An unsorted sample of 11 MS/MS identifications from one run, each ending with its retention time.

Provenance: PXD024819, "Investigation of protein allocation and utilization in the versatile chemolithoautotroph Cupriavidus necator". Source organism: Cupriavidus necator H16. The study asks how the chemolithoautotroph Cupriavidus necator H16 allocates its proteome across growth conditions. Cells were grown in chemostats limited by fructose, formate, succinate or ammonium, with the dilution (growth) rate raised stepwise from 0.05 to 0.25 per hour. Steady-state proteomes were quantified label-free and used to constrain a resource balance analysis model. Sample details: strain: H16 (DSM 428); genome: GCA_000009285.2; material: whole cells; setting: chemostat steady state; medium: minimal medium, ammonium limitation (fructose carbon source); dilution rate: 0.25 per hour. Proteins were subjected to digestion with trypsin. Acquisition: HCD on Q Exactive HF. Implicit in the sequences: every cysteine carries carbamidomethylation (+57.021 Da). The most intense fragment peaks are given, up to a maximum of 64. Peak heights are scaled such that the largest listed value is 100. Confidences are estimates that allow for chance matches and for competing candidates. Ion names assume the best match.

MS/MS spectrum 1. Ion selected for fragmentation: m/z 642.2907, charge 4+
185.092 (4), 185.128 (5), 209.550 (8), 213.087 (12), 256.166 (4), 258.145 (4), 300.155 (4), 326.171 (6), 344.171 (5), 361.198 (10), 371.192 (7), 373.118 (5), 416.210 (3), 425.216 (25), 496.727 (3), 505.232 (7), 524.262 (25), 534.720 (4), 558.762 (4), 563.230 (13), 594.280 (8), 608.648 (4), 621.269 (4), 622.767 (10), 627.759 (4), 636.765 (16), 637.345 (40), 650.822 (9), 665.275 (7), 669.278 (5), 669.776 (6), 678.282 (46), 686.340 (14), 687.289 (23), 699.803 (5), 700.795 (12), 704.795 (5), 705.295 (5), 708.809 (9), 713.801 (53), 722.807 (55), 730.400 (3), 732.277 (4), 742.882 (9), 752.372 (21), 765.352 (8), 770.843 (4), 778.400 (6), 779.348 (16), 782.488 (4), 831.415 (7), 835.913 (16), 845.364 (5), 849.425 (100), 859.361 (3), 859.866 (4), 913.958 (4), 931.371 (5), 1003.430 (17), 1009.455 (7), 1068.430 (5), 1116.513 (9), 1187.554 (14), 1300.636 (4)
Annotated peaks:
185.092	internal PD-28
185.128	internal AI
213.087	internal PD
326.171	internal PDL
344.171	y2-17
361.198	y2
373.118	internal CPD
416.210	y6-18(2+)
425.216	y6(2+)
505.232	y7(2+)
524.262	y3
534.720	b9(2+)
563.230	b10(2+)
627.759	b11-18(2+)
636.765	b11(2+)
637.345	y4
678.282	b12-18(2+)
687.289	b12(2+)
713.801	b13-18(2+)
722.807	b13(2+)
732.277	b6
752.372	y5
770.843	b14-17(2+)
779.348	b14(2+)
831.415	y6-18
849.425	y6
859.361	b15(2+)
859.866	b15(2+) 13C
931.371	b8
1009.455	y7
1068.430	b9
Ranking:
* ATCDHFAQHGFTAICPDLYWR (confidence 0.99)
Elution time: 46.0 minutes

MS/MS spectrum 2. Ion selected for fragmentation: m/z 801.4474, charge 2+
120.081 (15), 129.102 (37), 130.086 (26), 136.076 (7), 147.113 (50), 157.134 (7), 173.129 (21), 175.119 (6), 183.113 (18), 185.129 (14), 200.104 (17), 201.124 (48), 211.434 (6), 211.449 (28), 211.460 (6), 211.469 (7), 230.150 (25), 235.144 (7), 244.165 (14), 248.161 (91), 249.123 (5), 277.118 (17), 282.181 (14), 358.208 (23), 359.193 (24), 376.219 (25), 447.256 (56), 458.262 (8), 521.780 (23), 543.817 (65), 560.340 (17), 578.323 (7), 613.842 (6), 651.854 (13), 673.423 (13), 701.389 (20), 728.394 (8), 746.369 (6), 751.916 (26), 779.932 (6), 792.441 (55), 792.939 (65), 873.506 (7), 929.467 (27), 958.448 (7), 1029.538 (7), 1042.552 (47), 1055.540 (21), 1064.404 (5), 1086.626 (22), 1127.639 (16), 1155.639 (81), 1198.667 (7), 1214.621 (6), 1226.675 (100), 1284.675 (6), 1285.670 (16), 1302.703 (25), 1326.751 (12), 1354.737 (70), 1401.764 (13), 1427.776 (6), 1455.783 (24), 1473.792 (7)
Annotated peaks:
129.102	y1-18
130.086	y1-17
147.113	y1
157.134	internal LA-28
173.129	a2
183.113	b2-18
185.129	internal LA
200.104	internal AQ
201.124	b2
230.150	y2-18
248.161	y2
282.181	b3-18
358.208	y3-18
359.193	y3-17
376.219	y3
447.256	y4
521.780	b10(2+)
543.817	y10(2+)
560.340	y5
578.323	b11(2+)
613.842	b12(2+)
651.854	y12(2+)
673.423	y6
701.389	y13(2+)
728.394	b14(2+)
751.916	y14(2+)
792.441	precursor-18(2+)
792.939	precursor-17(2+)
873.506	y8
929.467	b9
1042.552	b10
1086.626	y10
1127.639	a11
1155.639	b11
1226.675	b12
1285.670	y12-17
1302.703	y12
1354.737	b13
1401.764	y13
1455.783	b14
Ranking:
* VTVTDGRAELLAQTK (confidence 0.99)
Elution time: 31.1 minutes

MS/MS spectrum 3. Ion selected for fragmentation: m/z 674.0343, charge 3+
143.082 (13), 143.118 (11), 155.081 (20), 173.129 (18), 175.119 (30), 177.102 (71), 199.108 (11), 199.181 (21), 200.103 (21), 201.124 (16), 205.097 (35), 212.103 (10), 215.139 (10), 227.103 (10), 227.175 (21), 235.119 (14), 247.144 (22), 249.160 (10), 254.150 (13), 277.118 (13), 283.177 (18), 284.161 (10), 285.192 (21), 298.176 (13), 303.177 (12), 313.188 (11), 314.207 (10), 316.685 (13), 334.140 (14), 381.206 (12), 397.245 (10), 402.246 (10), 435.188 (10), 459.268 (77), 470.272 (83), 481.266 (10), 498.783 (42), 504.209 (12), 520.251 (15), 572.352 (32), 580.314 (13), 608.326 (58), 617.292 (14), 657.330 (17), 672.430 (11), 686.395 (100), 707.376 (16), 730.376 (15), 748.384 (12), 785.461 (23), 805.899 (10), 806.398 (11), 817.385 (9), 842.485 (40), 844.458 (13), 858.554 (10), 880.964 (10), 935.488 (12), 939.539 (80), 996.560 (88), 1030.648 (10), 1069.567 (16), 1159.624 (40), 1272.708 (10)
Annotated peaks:
155.081	internal GP
173.129	internal SI-28
175.119	y1
177.102	a2
199.181	internal IL-28
201.124	internal SI
205.097	b2
212.103	internal GPG
227.175	internal IL
254.150	internal PGV
277.118	internal FE
303.177	y2
314.207	internal SIL
334.140	b3
402.246	y3
435.188	b4
459.268	y4
470.272	y9(2+)
498.783	y10(2+)
504.209	b5-18
572.352	y5
580.314	y11(2+)
617.292	b6-18
686.395	y6
730.376	b7-18
748.384	b7
785.461	y7
842.485	y8
939.539	y9
996.560	y10
1159.624	y11
1272.708	y12
Ranking:
* GFETSILLYGPGVNLGVQR (confidence 0.99)
Elution time: 60.5 minutes

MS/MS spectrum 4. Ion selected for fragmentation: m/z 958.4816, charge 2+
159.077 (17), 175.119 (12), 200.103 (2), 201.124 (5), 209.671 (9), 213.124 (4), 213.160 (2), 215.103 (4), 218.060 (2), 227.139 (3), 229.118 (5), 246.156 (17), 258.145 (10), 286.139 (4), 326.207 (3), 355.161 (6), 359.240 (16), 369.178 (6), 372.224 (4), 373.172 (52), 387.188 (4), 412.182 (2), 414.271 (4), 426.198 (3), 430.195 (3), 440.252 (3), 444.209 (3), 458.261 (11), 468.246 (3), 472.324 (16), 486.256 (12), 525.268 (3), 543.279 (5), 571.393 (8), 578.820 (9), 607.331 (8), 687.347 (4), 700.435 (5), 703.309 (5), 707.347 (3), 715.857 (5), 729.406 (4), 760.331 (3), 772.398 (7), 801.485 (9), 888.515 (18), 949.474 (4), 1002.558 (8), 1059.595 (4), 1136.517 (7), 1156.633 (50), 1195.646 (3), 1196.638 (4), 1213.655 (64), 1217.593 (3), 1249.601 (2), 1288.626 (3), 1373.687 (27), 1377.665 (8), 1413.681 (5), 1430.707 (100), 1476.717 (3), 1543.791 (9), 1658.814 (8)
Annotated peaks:
159.077	b2
175.119	y1
201.124	internal DI-28
213.160	internal VL
215.103	internal VD
218.060	internal GC
229.118	internal DI
246.156	y2
258.145	b3
286.139	internal AVD
355.161	b4-18
359.240	y3
373.172	b4
458.261	a5
468.246	b5-18
472.324	y4
486.256	b5
525.268	b6-18
543.279	b6
571.393	y5
578.820	y11(2+)
607.331	y12(2+)
687.347	y13(2+)
700.435	y6
703.309	b7
707.347	y14-17(2+)
715.857	y14(2+)
760.331	b8
772.398	y15(2+)
801.485	y7
888.515	y8
949.474	precursor-18(2+)
1002.558	y9
1156.633	y11
1195.646	y12-18
1196.638	y12-17
1213.655	y12
1373.687	y13
1413.681	y14-17
1430.707	y14
1543.791	y15
1658.814	y16
Ranking:
* SAVDIGCGPGNSTEVLLAR (confidence 0.99)
Elution time: 44.9 minutes

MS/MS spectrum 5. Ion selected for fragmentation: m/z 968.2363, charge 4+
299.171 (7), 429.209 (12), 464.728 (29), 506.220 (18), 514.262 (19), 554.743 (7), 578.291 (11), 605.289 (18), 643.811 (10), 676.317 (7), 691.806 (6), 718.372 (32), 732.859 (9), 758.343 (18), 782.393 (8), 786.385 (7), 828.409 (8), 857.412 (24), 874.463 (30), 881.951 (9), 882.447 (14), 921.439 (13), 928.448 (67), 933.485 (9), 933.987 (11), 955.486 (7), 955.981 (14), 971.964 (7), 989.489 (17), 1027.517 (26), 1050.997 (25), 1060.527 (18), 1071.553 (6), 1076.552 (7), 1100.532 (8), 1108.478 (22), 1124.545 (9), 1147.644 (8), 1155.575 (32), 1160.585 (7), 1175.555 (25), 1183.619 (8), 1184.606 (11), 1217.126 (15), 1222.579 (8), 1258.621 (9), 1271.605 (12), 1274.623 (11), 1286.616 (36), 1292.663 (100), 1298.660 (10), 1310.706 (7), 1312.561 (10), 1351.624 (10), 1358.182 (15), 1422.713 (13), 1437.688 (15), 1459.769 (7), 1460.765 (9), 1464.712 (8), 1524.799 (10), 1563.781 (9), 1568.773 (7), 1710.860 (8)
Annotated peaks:
299.171	internal AVQ
429.209	b8(2+)
464.728	b9(2+)
506.220	y4
514.262	b10(2+)
578.291	b11(2+)
605.289	y5
643.811	b12(2+)
718.372	y6
758.343	b7
857.412	b8
874.463	y8
928.448	b9
933.485	b18(2+)
933.987	b18(2+) 13C
989.489	y9
1027.517	b10
1060.527	y10
1076.552	y30(3+)
1155.575	b11
1160.585	b22(2+)
1175.555	y11
1217.126	b23(2+)
1258.621	a12
1274.623	y12
1286.616	b12
1292.663	y24(2+)
1298.660	b24(2+)
1358.182	y25(2+)
1437.688	y13
Ranking:
* RNVGESDVAVQMPGAVVRPGNWIYVDADGVLVSDER (confidence 0.99)
Elution time: 54.4 minutes

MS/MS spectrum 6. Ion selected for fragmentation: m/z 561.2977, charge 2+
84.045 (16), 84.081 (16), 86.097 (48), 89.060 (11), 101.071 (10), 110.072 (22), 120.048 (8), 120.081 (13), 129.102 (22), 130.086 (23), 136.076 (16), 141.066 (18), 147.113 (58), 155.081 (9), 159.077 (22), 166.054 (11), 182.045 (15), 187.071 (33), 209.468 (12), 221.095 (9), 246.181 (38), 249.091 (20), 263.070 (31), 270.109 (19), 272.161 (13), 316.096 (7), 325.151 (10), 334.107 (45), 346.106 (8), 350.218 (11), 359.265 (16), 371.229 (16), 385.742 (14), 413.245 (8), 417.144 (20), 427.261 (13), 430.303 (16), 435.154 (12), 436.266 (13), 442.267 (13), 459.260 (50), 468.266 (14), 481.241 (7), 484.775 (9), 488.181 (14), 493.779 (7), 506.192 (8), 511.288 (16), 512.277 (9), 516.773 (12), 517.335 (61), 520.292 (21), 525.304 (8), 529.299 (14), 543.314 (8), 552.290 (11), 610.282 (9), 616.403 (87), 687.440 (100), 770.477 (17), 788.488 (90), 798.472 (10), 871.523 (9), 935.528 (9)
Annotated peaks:
84.081	imm K-17
86.097	imm L/I
129.102	y1-18
130.086	y1-17
147.113	y1
159.077	a2
187.071	b2
221.095	internal M[Oxidation]T-28
246.181	y2
249.091	internal M[Oxidation]T
263.070	internal DM[Oxidation]
270.109	b3-64
272.161	internal TAV
316.096	b3-18
334.107	b3
359.265	y3
371.229	internal VSAL
385.742	y8-18(2+)
417.144	b4-18
430.303	y4
435.154	b4
436.266	y9-64(2+)
459.260	y9-18(2+)
468.266	y9(2+)
488.181	b5-18
506.192	b5
516.773	y10-18(2+)
517.335	y5
529.299	precursor-64(2+)
552.290	precursor-18(2+)
616.403	y6
687.440	y7
770.477	y8-18
788.488	y8
871.523	y9-64
935.528	y9
Ranking:
* ADM[Oxidation]TAVSALVK (confidence 0.99)
Elution time: 32.9 minutes

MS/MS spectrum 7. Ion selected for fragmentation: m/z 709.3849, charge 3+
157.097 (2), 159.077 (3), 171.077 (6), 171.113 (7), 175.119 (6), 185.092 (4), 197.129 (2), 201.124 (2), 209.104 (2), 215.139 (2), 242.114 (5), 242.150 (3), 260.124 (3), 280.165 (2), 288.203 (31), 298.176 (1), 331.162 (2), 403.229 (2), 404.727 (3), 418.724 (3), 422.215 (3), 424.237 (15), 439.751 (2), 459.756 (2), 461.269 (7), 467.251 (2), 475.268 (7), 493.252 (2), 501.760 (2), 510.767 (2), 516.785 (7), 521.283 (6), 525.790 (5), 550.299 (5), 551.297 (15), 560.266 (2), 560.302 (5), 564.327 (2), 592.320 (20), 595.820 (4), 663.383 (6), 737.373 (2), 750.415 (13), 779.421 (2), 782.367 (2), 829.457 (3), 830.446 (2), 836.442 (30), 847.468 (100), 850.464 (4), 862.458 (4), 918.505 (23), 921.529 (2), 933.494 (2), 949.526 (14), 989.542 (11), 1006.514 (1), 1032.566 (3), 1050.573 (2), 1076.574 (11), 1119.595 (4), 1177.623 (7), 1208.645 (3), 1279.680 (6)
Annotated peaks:
157.097	internal PS-28
159.077	internal SA
171.113	b2
175.119	y1
185.092	internal PS
197.129	internal IT-18
201.124	internal SL
209.104	internal AH
215.139	internal IT
242.114	internal TSA-18
242.150	b3
260.124	internal TSA
280.165	internal PSL-18
288.203	y2
298.176	internal PSL
331.162	internal TSAA
403.229	y3
418.724	b9(2+)
424.237	y7(2+)
459.756	y8(2+)
475.268	b10(2+)
516.785	b11-18(2+)
521.283	b6
525.790	b11(2+)
550.299	y4
560.302	b12-18(2+)
564.327	a7
592.320	b7
595.820	b13-18(2+)
663.383	y5
750.415	y6
829.457	y7-18
830.446	y7-17
836.442	b9
847.468	y7
862.458	b18(2+)
918.505	y8
921.529	a10
949.526	b10
989.542	y9
1032.566	b11-18
1050.573	b11
1076.574	y10
1119.595	b12-18
1177.623	y11
1208.645	b13
1279.680	b14
Ranking:
* VAAAAHAPFITSAAPSLFDLR (confidence 0.99)
Elution time: 53.9 minutes

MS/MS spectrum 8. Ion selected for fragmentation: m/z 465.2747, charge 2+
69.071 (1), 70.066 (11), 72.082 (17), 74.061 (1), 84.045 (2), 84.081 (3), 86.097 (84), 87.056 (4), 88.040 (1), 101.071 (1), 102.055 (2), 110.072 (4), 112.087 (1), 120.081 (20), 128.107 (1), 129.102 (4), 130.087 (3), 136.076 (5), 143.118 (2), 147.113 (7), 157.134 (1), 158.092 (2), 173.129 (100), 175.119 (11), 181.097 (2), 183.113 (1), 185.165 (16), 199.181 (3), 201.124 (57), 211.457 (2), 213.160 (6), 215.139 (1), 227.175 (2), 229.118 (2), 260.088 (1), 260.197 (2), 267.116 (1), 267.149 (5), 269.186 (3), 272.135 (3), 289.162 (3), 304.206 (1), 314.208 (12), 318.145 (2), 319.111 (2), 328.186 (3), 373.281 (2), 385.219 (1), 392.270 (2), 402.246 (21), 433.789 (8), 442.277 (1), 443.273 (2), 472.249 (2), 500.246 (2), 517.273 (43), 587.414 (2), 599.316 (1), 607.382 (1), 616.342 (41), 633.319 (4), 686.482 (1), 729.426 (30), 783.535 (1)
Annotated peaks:
72.082	imm V
86.097	imm L/I
87.056	imm N
88.040	imm D
112.087	imm R-17
158.092	y1-17
173.129	a2
175.119	y1
183.113	b2-18
185.165	internal LV-28
199.181	internal LL-28
201.124	b2
213.160	internal LV
227.175	internal LL
229.118	internal DI
272.135	y2-17
289.162	y2
314.208	b3
328.186	internal LVD
385.219	y3-17
402.246	y3
500.246	y4-17
517.273	y4
599.316	y5-17
616.342	y5
729.426	y6
Ranking:
* SLLVDINR (confidence 0.99)
Another precursor seems to contribute: M[Oxidation]PVTILLK [z=2] - y1 147.113, y2 260.197, y3 373.281, y5 587.414, y6 686.482, y7 783.535
Elution time: 39.5 minutes

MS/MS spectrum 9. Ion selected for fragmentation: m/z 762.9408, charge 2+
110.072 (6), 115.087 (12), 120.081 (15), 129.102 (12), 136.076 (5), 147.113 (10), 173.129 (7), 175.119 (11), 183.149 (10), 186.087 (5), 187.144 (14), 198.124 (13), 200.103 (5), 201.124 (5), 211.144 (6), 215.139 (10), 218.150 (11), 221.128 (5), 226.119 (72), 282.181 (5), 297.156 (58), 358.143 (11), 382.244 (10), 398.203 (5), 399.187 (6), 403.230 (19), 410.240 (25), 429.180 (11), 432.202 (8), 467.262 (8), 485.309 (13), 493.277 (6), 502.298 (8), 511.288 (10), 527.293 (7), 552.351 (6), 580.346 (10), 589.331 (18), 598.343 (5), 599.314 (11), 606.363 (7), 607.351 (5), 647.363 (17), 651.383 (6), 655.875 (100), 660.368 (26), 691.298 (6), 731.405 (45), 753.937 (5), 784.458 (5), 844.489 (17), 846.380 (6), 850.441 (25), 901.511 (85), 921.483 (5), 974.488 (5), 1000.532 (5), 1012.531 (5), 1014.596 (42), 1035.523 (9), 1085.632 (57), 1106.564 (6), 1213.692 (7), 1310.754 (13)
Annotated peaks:
129.102	y1-18
147.113	y1
186.087	internal GQ
187.144	a2
198.124	internal PQ-28
200.103	internal QA
201.124	y2-17
215.139	b2
218.150	y2
226.119	internal PQ
297.156	internal PQA
398.203	internal TPQA
403.230	y4
410.240	internal PQAL
467.262	internal PQALG
493.277	b5-18
502.298	y5
511.288	b5
580.346	internal PQALGL
589.331	y6
598.343	y13-18(2+)
606.363	b6-18
607.351	y13(2+)
647.363	y14-17(2+)
655.875	y14(2+)
660.368	y7
731.405	y8
753.937	precursor-18(2+)
844.489	y9
901.511	y10
1014.596	y11
1085.632	y12
1213.692	y13
1310.754	y14
Ranking:
* LTPQALGLAASVGQAK (confidence 0.99)
Another precursor seems to contribute: RIEQM[Oxidation]QAEGVTFRPGVMVTDGELPAGIK [z=4] - y5 485.309, b4 527.293, y8 784.458, y10 1000.532
Elution time: 43.8 minutes

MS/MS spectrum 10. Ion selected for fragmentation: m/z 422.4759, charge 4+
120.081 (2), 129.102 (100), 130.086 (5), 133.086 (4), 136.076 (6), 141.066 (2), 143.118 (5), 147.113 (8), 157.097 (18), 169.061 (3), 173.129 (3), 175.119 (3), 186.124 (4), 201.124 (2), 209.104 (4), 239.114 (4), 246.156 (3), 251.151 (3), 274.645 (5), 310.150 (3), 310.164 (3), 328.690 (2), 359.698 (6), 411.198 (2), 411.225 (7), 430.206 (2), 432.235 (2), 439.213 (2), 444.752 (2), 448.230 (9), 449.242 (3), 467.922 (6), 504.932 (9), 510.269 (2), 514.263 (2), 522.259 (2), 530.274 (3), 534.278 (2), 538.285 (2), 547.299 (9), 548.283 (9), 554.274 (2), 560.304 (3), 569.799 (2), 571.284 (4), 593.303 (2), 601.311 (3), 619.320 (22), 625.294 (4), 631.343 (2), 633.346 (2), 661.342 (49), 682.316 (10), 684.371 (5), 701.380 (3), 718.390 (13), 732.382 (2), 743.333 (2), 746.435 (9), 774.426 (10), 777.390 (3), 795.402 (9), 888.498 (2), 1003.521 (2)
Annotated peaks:
129.102	a2
130.086	y1-17
136.076	imm Y
147.113	y1
157.097	b2
186.124	internal GK
209.104	internal AH
239.114	internal HT
274.645	y4(2+)
310.150	internal AHT
310.164	y5(2+)
359.698	y6(2+)
411.225	y3
444.752	y8(2+)
467.922	y14(3+)
514.263	b16(3+)
530.274	y4-18
548.283	y4
601.311	y5-18
619.320	y5
684.371	b8
701.380	y14(2+)
718.390	y6
888.498	y8
1003.521	y9
Ranking:
* GVEGGGKVDGLVAHTYK (confidence 0.99)
Elution time: 24.6 minutes

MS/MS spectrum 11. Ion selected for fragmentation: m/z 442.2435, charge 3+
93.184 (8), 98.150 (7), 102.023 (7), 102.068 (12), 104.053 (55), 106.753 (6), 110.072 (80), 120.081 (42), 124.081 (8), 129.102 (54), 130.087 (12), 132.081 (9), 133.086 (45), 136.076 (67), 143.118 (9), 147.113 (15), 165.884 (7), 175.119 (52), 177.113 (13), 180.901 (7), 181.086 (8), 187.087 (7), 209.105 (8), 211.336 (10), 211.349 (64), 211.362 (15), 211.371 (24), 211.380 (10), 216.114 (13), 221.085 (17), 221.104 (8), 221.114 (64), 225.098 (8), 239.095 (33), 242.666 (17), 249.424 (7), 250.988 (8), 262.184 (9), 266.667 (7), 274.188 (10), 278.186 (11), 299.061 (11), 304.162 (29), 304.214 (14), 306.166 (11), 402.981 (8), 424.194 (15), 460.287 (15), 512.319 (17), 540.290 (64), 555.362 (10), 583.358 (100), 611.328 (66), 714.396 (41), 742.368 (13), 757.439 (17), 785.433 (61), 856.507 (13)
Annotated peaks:
104.053	imm M
110.072	imm H
175.119	y1
221.114	y3(2+)
304.162	y2
306.166	y5(2+)
424.194	y3-17
512.319	b4
540.290	y4
555.362	a5
583.358	b5
611.328	y5
714.396	b6
742.368	y6
757.439	a7
785.433	b7
Ranking:
* LREIAMAVHER (confidence 0.99)
Elution time: 22.8 minutes